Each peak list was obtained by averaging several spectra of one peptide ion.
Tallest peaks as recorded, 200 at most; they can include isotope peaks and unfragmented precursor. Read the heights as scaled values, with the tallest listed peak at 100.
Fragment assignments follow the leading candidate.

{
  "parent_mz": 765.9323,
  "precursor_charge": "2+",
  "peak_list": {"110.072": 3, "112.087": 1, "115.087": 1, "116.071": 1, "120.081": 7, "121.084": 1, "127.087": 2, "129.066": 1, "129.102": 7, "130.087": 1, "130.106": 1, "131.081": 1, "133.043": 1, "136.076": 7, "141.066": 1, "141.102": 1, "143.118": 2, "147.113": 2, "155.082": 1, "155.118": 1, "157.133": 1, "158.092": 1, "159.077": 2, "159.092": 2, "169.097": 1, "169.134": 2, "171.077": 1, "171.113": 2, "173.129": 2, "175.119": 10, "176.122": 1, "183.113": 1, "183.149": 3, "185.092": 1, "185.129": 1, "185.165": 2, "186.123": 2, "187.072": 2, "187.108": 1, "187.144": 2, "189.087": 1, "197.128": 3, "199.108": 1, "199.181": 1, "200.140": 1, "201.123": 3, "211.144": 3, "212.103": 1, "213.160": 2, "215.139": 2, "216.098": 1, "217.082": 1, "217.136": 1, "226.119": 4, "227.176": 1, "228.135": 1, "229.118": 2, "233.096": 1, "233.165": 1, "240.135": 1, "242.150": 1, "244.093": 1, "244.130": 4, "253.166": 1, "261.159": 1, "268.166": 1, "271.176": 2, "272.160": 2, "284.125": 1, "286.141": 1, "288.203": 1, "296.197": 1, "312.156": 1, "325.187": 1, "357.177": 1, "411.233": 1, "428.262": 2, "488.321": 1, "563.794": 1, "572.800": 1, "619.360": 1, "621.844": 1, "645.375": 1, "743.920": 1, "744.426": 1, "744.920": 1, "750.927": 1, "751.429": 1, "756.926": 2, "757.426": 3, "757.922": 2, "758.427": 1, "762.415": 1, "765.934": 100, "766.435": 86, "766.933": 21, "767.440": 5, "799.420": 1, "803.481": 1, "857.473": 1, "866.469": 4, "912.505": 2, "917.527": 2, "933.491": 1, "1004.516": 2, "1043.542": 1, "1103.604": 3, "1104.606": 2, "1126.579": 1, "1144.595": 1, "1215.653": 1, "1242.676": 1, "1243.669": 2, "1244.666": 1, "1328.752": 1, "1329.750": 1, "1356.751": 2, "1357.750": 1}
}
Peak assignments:
765.934	prec 2+
766.435	prec 2+ isotope
766.933	prec 2+ 2nd isotope
175.119	y1
767.440	prec 2+ 3rd isotope
1103.604	y9
757.426	prec-NH3 2+
917.527	y8
1356.751	b12
1104.606	y9 isotope
1243.669	b11
159.077	b2
271.176	y2-NH3
428.262	b4
159.092	immonium W
912.505	b8
757.922	prec-NH3 2+ isotope
756.926	prec-H2O 2+
272.160	b3
1242.676	y10-NH3
1357.750	b12 isotope
803.481	y7
1328.752	a12
1144.595	b10
1043.542	b9
158.092	y1-NH3
131.081	a2
619.360	y5
799.420	b7
1244.666	b11 isotope
621.844	y10-NH3 2+
563.794	b10-H2O 2+
758.427	prec-NH3 2+ 2nd isotope
1215.653	a11
1329.750	a12 isotope
112.087	immonium R-NH3
411.233	b4-NH3
1126.579	b10-H2O
488.321	y4
288.203	y2
176.122	y1 isotope
141.066	b2-H2O
572.800	b10 2+
Best candidate: SAIRWNAIMTVLR
How sure: confident
Formula: C68H115N21O17S
Calculated mass: 1529.8501 Da
Explained intensity: 69%
Bond coverage: 11 of 12
Species: Escherichia coli
Stretches of unproven order: S1-A2

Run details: Sample species: Escherichia coli. MS/MS fragmentation: HCD.